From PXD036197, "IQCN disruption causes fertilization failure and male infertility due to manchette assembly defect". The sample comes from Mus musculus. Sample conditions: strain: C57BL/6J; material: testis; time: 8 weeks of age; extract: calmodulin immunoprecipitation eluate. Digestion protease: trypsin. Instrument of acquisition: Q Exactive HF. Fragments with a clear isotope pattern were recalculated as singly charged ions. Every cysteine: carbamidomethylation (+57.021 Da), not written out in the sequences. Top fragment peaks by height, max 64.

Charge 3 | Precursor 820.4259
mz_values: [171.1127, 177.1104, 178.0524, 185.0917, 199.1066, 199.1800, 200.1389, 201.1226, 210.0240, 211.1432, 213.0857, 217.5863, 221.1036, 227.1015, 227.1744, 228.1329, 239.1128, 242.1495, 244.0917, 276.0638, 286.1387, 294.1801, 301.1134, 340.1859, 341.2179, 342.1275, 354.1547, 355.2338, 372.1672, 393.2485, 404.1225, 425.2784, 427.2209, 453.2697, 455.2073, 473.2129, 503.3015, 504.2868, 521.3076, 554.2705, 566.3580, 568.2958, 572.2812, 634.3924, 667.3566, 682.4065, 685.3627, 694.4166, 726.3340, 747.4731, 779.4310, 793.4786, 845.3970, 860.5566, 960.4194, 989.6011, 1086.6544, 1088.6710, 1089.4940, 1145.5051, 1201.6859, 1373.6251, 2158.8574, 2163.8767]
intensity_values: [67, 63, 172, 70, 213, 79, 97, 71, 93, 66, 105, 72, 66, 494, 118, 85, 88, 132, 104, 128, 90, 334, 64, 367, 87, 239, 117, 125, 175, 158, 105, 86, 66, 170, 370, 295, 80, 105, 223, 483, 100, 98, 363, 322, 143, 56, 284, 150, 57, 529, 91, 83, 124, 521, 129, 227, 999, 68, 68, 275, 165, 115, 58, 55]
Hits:
  SFHTVLCDQGLDPEIILQVFK [0.99]
Precursor error: -0.3 ppm
Cleavages seen: 16 of 20
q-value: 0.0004
From protein: Unconventional myosin-Vb (Myo5b, P21271)
Cleavage: one end was not made by the enzyme
Fragment matches: y2 = 294.1801; y3 = 393.2485; y4 = 521.3076; y5 = 634.3924; y6 = 747.4731; y7 = 860.5566; y8 = 989.6011; y9 = 1086.6544; y10 = 1201.6859; b3 = 372.1672; b4 = 473.2129; b5 = 572.2812; b6 = 685.3627; b7 = 845.3970; b8 = 960.4194; b10 = 1145.5051; b12 = 1373.6251; y4-NH3 = 504.2868; b3-H2O = 354.1547; b4-H2O = 455.2073; b5-H2O = 554.2705; b6-H2O = 667.3566; int. GL = 171.1127; int. DP-CO = 185.0917; int. PE-CO = 199.1066; int. II-CO = 199.1800; int. QV-CO = 200.1389; int. TV = 201.1226; int. DP = 213.0857; int. HT-H2O = 221.1036; int. PE = 227.1015; int. II = 227.1744; int. QV = 228.1329; int. HT = 239.1128; int. LQ = 242.1495; int. DQ = 244.0917; int. CD = 276.0638; int. GLD = 286.1387; int. DQG = 301.1134; int. PEI = 340.1859; int. LQV = 341.2179; int. DPE = 342.1275; int. ILQ = 355.2338; int. CDQ = 404.1225; int. PEII = 453.2697; int. PEIIL = 566.3580; int. PEIILQ = 694.4166